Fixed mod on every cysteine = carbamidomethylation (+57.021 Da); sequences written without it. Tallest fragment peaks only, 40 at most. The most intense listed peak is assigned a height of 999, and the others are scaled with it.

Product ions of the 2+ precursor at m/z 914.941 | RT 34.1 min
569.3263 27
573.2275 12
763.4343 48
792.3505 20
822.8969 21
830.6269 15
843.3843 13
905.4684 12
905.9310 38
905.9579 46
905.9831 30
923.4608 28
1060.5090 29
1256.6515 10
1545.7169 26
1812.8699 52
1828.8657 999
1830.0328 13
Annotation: [(569.3263, "y5+"), (763.4343, "y7+"), (923.4608, "y8+"), (1060.5090, "y9+"), (1256.6515, "y11+"), (1545.7169, "y13+"), (822.8969, "y14++"), (573.2275, "b5+"), (792.3505, "b14++"), (905.9310, "precursor-H2O++"), (1828.8657, "precursor+")]
Possible identities:
1) SPVCEPVHCPPPPEVK: firm, 99%
Modified residues: only the fixed ones
Chemical formula: C80H125N21O24S2
Monoisotopic mass: 1827.8648 Da
Bond coverage: 8 of 15
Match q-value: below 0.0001
Precursor neutral mass: 1827.867 Da
Order not fixed by the main ion series: S1-P2, C4-E5, P6-V7, P12-E14, V15-K16

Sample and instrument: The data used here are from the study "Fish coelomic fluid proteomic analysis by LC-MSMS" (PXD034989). Proteolytic enzyme: trypsin. Spectra from timsTOF Pro.